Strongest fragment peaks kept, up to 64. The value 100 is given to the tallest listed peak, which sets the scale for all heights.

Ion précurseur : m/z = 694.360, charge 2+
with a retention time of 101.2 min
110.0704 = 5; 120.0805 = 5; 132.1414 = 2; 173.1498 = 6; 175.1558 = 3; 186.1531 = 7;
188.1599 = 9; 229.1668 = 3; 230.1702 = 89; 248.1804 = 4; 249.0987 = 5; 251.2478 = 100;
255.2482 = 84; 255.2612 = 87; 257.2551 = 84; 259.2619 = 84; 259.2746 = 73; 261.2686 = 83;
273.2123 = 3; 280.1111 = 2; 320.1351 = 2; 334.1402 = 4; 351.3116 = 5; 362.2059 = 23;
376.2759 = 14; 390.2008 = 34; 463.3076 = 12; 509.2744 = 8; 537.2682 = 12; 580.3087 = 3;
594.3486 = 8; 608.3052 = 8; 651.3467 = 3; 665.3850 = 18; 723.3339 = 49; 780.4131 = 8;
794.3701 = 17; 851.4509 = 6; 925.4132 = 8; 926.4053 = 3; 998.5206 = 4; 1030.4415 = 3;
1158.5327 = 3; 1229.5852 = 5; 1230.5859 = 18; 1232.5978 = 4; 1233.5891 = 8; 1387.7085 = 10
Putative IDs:
- (tmt)-C(cam)FADAMSK(tmt), 99%
Modifications: a TMT 6/10/11-plex tag on the N-terminus, carbamidomethylation on C1 and a TMT 6/10/11-plex tag on K8
Elemental formula: C54[13C]8H100N12[15N]2O17S2
Intensity explained: 33%
Source protein: NADH dehydrogenase (Ubiquinone) 1 alpha subcomplex subunit 10 (MGAL_10B001464, A0A8B6EMD6)
Taxon: Mytilus galloprovincialis
Peak annotations:
110.0704 = 5 <n/a>; 120.0805 = 5 <Imm-F>; 132.1414 = 2 <n/a>; 173.1498 = 6 <n/a>; 175.1558 = 3 <n/a>; 186.1531 = 7 <n/a>;
188.1599 = 9 <n/a>; 229.1668 = 3 <n/a>; 230.1702 = 89 <tag ion>; 248.1804 = 4 <n/a>; 249.0987 = 5 <n/a>; 251.2478 = 100 <n/a>;
255.2482 = 84 <n/a>; 255.2612 = 87 <n/a>; 257.2551 = 84 <n/a>; 259.2619 = 84 <n/a>; 259.2746 = 73 <n/a>; 261.2686 = 83 <n/a>;
273.2123 = 3 <n/a>; 280.1111 = 2 <n/a>; 320.1351 = 2 <n/a>; 334.1402 = 4 <FAD internal>; 351.3116 = 5 <n/a>; 362.2059 = 23 <a1>;
376.2759 = 14 <y1>; 390.2008 = 34 <b1>; 463.3076 = 12 <y2>; 509.2744 = 8 <a2>; 537.2682 = 12 <b2>; 580.3087 = 3 <a3>;
594.3486 = 8 <y3>; 608.3052 = 8 <b3>; 651.3467 = 3 <n/a>; 665.3850 = 18 <y4>; 723.3339 = 49 <b4>; 780.4131 = 8 <y5>;
794.3701 = 17 <b5>; 851.4509 = 6 <y6>; 925.4132 = 8 <b6>; 926.4053 = 3 <n/a>; 998.5206 = 4 <y7>; 1030.4415 = 3 <n/a>;
1158.5327 = 3 <n/a>; 1229.5852 = 5 <n/a>; 1230.5859 = 18 <n/a>; 1232.5978 = 4 <n/a>; 1233.5891 = 8 <n/a>; 1387.7085 = 10 <parent>

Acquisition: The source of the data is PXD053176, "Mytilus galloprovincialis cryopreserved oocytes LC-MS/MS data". Taxonomy: Mytilus galloprovincialis. Experimental condition: material: oocytes; multiplexed conditions: seawater control, DMSO 1.5 M, ethylene glycol 1.5 M, each cryoprotectant with flash freezing or monitored slow freezing; fraction: 6. Proteins were digested with trypsin. Acquisition was done on LTQ Orbitrap Elite.